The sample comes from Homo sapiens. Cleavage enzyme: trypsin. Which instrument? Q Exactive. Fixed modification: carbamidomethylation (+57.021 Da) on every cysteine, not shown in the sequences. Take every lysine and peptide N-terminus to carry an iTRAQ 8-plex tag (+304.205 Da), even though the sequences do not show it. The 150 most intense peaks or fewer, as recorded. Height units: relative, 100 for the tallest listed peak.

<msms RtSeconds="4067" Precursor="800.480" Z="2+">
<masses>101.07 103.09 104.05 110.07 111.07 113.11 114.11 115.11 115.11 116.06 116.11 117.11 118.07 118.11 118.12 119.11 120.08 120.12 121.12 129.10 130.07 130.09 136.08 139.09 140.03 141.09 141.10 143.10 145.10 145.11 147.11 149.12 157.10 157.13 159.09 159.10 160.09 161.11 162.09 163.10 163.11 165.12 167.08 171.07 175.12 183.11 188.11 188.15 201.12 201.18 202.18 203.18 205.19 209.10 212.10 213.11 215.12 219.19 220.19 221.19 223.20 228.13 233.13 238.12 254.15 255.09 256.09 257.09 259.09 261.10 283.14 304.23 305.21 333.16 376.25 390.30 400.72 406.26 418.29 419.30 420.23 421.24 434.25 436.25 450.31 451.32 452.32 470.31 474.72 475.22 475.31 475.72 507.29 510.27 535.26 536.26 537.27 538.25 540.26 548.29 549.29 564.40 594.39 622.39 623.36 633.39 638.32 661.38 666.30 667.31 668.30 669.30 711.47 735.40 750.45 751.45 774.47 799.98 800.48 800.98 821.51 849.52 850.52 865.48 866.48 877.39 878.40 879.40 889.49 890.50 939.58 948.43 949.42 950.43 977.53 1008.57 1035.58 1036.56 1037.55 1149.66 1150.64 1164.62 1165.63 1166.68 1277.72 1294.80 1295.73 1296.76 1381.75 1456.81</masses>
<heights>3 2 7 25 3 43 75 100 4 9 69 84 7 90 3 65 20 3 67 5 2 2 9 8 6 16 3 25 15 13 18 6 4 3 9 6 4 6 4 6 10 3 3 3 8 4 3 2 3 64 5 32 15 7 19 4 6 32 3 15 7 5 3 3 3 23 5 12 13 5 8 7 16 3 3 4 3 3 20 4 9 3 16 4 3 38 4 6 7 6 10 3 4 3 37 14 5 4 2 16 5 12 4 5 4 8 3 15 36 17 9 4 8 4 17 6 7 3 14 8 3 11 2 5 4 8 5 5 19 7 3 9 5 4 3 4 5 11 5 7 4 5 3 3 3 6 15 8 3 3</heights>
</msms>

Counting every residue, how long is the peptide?
The peptide has 8 residues.

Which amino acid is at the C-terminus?
The residue is lysine (K).

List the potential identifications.
ENLLDFIK
Confidence in the match: firm, 99%

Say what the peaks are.
451.32 → y1
564.40 → y2
711.47 → y3
939.58 → y5
434.25 → b1
548.29 → b2
661.38 → b3
774.47 → b4
889.49 → b5
1036.56 → b6
1149.66 → b7
406.26 → a1
633.39 → a3
1008.57 → a6
800.48 → precursor^2
305.21 → cleaved tag
113.11 → reporter
114.11 → reporter
115.11 → reporter
115.11 → reporter
116.11 → reporter
117.11 → reporter
118.11 → reporter
118.12 → reporter
119.11 → reporter
120.12 → reporter
121.12 → reporter
452.32 → y1 M+1
800.98 → precursor^2 M+1
890.50 → b5 M+1
1037.55 → b6 M+1
Likely interfering peptide: MALDIEIATYR, charge 2, m/z 800.44; its peaks: y1 175.12, b2 507.29, y4 510.27, b4 735.40, b6 977.53, y10 1164.62